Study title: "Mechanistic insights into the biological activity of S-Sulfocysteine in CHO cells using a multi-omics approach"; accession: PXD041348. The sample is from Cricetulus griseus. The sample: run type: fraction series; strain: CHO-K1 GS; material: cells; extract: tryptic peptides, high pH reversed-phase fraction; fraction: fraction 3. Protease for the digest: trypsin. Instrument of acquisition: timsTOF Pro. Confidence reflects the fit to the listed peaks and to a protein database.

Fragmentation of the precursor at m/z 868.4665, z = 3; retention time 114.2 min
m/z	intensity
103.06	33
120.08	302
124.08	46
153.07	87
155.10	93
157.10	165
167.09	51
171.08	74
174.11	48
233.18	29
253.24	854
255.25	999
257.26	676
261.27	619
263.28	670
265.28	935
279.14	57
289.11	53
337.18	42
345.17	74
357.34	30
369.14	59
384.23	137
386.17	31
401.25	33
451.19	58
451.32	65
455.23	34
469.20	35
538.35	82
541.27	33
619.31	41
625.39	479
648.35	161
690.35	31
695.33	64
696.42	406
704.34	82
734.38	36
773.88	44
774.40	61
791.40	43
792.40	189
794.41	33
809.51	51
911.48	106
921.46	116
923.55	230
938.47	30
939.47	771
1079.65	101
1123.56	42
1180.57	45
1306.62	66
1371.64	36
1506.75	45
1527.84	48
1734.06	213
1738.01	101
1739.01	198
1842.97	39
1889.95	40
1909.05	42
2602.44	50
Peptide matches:
  [+304.2071]-VEDGSFPSGGSTVGVNLASSK[+304.2071] (confidence 0.99)
Modified residues: a TMTpro tag on the N-terminus and a TMTpro tag on K21 | Precursor mass error: +1.6 ppm | Intensity explained: 34% | Bond coverage: 12 of 20 | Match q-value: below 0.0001 | Neutral mass: 2602.378 Da
Fragment ions:
- imm(F), 120.08
- SGGS internal, 289.11
- GVNL internal, 384.23
- PSGGS internal, 386.17
- y1, 451.32
- y2, 538.35
- y3, 625.39
- b3, 648.35
- y4, 696.42
- b5-18, 774.40
- b5, 792.40
- y5, 809.51
- a6, 911.48
- b6-18, 921.46
- y6, 923.55
- b6, 939.47
- y8, 1079.65
- b8, 1123.56
- b9, 1180.57
- b11-18, 1306.62
- b13-18, 1506.75
- b17-18, 1889.95